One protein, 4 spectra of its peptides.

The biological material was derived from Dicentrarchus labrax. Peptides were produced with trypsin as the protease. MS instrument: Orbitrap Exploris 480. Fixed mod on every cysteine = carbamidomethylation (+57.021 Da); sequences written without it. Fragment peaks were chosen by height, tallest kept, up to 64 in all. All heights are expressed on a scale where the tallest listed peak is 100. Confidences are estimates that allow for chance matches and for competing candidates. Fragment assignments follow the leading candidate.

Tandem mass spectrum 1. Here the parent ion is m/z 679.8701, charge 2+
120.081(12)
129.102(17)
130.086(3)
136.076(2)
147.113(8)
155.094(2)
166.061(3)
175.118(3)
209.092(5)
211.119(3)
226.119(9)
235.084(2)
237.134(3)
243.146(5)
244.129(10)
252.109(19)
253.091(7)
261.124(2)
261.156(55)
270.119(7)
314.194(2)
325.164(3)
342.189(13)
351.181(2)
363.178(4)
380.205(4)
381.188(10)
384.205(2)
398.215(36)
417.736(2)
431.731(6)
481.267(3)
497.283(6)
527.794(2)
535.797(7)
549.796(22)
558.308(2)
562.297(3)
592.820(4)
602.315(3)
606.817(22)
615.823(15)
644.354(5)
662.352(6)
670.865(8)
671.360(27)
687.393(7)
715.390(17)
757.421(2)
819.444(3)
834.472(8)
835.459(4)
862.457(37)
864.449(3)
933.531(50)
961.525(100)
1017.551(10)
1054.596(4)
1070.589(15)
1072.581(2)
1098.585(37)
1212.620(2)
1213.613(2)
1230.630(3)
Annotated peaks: y1 147.113, y2 261.156, y3 398.215, y4 497.283, y5 644.354, y8 1017.551, b4 342.189, b7 715.390, b8 862.457, b8²⁺ 431.731, b9 961.525, b9²⁺ 481.267, b10 1098.585, b10²⁺ 549.796, b11 1212.620, b11²⁺ 606.817, y1-H2O 129.102, y1-NH3 130.086, y2-H2O 243.146, y2-NH3 244.129, y3-H2O 380.205, y3-NH3 381.188, b4-NH3 325.164, a4 314.194, a7 687.393, a9 933.531, a10 1070.589, prec-H2O²⁺ 670.865, prec-NH3²⁺ 671.360, int(VH) 237.134, int(HN) 252.109, int(PY) 261.124, int(FVH) 384.205, immonium F 120.081, immonium Y 136.076, b11 isotope 1213.613
Proposed peptide: GGARPYIFVHNK 99%

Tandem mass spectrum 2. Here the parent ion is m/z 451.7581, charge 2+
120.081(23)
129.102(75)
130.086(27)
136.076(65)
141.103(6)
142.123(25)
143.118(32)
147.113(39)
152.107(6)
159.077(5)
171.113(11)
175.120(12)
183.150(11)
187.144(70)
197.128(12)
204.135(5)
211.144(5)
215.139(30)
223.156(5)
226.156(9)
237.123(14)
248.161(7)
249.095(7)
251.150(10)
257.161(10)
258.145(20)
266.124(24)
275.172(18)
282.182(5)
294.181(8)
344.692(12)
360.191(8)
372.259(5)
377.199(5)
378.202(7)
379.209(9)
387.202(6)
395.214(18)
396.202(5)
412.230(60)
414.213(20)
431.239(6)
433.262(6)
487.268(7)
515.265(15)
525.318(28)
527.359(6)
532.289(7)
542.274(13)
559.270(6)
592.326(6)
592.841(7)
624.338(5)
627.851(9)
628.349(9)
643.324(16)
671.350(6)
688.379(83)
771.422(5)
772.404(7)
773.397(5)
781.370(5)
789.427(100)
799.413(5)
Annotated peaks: y1 147.113, y2 275.172, y3 412.230, y4 525.318, y5 688.379, y5²⁺ 344.692, y6 789.427, y6²⁺ 395.214, b2 215.139, b3 378.202, b5 628.349, y1-H2O 129.102, y1-NH3 130.086, y2-H2O 257.161, y2-NH3 258.145, y5-NH3 671.350, y6-H2O 771.422, y6-NH3 772.404, b2-H2O 197.128, b3-H2O 360.191, a2 187.144, int(LH-CO) 223.156, int(LH) 251.150, int(HQ) 266.124, int(LHQ) 379.209, int(YLH) 414.213, int(TYLH) 515.265, int(YLHQ) 542.274, immonium Y 136.076
Proposed peptide: ITYLHQK 99%

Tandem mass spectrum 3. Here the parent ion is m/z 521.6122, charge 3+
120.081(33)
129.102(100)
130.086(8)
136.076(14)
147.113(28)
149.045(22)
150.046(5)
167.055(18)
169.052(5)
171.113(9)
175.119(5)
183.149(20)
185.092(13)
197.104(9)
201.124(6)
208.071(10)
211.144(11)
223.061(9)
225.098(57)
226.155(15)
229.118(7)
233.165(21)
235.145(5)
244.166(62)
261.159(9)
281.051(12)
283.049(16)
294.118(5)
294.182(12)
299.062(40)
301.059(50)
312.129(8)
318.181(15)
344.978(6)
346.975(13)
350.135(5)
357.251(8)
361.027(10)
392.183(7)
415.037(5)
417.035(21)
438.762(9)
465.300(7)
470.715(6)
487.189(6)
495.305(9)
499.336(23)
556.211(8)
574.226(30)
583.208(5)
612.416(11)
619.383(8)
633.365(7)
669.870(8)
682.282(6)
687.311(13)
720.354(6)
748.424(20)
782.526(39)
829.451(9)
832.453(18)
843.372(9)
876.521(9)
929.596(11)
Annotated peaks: y1 147.113, y2 244.166, y3 357.251, y5 619.383, y6 748.424, y7 876.521, y7²⁺ 438.762, y8²⁺ 495.305, y11²⁺ 669.870, b2 225.098, b3 312.129, b5 574.226, b6 687.311, y1-H2O 129.102, y1-NH3 130.086, y2-H2O 226.155, b3-H2O 294.118, b5-H2O 556.211, a2 197.104, int(SFD) 350.135, int(EYV) 392.183, immonium F 120.081, immonium Y 136.076
Proposed peptide: SHSFDIKEYVLPK 99%

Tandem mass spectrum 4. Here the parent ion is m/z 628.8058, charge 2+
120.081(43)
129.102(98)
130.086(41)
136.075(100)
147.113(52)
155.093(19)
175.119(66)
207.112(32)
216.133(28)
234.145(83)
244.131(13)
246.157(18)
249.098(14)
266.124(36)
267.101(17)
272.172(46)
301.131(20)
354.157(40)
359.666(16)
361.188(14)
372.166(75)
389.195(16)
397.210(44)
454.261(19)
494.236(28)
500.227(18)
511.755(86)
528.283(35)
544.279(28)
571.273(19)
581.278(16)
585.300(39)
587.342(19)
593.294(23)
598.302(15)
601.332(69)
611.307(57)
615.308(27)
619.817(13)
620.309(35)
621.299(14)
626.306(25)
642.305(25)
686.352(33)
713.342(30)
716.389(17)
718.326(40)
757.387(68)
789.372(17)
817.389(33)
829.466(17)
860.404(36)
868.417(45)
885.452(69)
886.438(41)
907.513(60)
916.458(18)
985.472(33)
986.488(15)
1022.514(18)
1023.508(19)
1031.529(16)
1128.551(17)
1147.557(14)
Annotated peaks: y1 147.113, y2 234.145, y3 397.210, y4 544.279, y5 615.308, y6 686.352, y7 757.387, y8 885.452, y9 1022.514, y9²⁺ 511.755, y10²⁺ 593.294, b3 372.166, b4 500.227, b5 571.273, b6 642.305, b7 713.342, b8 860.404, y1-H2O 129.102, y1-NH3 130.086, y2-H2O 216.133, y8-NH3 868.417, b3-H2O 354.157, a2 207.112, int(HQ) 266.124, int(YH) 301.131, int(AAAF) 361.188, immonium F 120.081, immonium Y 136.075
Proposed peptide: AYHQAAAFYSK 99%

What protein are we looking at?
Alpha-2-macroglobulin (LOC127362918, A0A8P4G962).